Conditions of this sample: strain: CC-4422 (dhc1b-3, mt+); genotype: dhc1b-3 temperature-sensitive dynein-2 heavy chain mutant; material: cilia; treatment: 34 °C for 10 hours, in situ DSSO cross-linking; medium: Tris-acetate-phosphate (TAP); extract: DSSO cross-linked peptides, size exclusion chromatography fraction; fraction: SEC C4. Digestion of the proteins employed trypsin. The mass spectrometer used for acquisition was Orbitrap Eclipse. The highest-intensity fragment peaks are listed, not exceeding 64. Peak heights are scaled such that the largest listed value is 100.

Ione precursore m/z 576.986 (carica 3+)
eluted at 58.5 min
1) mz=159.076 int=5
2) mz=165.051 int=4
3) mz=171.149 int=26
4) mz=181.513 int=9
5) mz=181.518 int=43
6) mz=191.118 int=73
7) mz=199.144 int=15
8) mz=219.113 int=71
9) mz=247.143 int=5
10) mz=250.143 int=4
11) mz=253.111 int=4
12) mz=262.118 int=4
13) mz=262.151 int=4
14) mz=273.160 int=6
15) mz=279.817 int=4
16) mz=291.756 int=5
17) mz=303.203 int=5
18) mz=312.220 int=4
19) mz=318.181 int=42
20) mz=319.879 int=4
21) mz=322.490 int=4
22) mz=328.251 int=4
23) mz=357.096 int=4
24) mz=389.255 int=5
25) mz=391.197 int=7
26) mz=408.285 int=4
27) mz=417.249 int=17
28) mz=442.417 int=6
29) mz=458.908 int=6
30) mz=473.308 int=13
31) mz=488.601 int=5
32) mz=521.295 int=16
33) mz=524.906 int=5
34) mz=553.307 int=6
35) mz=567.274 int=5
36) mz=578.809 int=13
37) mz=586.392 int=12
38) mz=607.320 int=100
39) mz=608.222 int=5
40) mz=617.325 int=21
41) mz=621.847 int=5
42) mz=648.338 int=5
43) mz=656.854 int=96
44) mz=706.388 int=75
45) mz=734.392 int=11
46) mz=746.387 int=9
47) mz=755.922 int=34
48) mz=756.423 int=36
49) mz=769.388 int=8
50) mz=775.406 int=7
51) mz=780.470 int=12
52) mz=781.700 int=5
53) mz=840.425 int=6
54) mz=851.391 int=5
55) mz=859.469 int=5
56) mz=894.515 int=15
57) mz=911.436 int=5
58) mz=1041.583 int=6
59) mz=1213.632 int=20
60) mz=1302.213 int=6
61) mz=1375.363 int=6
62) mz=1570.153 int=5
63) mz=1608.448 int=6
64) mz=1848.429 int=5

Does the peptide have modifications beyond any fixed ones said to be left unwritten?
No, none.

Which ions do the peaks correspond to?
303.203 -> y3 +GVK, 473.308 -> y5 +GL, 586.392 -> y6 +I, 780.470 -> y8 +GH, 894.515 -> y9 +N, 1041.583 -> y10 +F, 521.295 -> y10^2, 578.809 -> y11^2 +D, 1213.632 -> y12 +G, 607.320 -> y12^2, 656.854 -> y13^2 +V, 706.388 -> y14^2 +V, 755.922 -> y15^2 +V, 553.307 -> y16^3 +F, 219.113 -> b2 +AF, 318.181 -> b3 +V, 417.249 -> b4 +V, 191.118 -> a2, 389.255 -> a4, 171.149 -> internal-VV-28, 199.144 -> internal-VV, 247.143 -> internal-FV, 262.118 -> internal-FN, 756.423 -> y15^2 iso1

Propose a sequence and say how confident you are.
AFVVVGDFNGHIGLGVK
Match probability: 99%